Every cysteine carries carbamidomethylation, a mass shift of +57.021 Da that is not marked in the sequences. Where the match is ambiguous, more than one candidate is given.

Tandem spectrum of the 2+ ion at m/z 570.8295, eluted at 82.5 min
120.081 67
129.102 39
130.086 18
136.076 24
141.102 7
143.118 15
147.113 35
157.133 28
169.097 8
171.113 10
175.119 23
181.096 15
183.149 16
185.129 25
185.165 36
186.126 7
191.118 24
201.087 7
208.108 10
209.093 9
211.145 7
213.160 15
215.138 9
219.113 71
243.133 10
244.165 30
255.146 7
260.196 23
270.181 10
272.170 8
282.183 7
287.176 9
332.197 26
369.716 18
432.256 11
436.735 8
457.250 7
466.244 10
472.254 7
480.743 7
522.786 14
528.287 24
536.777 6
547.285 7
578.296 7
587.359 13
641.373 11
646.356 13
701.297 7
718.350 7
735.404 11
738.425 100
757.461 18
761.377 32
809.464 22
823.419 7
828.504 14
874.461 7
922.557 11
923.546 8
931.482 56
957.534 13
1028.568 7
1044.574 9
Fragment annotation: {"y1+ +R": 175.119, "y2+ +P": 272.170, "y4+ +AN": 457.250, "y5+ +A": 528.287, "y6+ +L": 641.373, "y7+ +P": 738.425, "y7++": 369.716, "y8+ +A": 809.464, "b2+ +FA": 219.113, "b3+ +L": 332.197, "y2-NH3+": 255.146, "a2+": 191.118, "int. LAP": 282.183, "Imm-F": 120.081}
Proposed sequence: FALAPLAANPR 0.99
Theoretical neutral mass: 1139.6451 Da
Bonds covered: 8 of 10
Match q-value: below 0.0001
From protein: Phosphoserine phosphatase (serB2, Q1LJ90)
Position in protein: 60-70
Taxon: Cupriavidus metallidurans
Precursor neutral mass: 1139.644 Da

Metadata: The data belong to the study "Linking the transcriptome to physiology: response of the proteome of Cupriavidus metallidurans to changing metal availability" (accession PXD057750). organism=Cupriavidus metallidurans CH34. The sample: medium: Tris-buffered mineral salt medium with sodium gluconate. Peptides were produced with trypsin as the protease. Setup: Orbitrap Exploris 480, HCD.